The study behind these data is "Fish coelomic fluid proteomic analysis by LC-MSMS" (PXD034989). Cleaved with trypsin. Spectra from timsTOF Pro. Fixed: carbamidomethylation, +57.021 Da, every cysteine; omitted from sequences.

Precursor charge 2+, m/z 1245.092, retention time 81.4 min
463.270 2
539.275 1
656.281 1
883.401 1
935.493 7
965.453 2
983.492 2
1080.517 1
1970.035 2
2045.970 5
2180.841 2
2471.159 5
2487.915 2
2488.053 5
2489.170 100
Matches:
1) TDLNPDNLVGGDDLDPNYVLSSR	60%
2) anything else	40%
Precursor neutral mass: 2488.169 Da
Interpreted peaks: [(2489.17, "prec"), (935.49, "y8"), (2045.97, "y19"), (965.45, "b9-NH3"), (883.40, "b8"), (1080.52, "y20++"), (656.28, "b6")]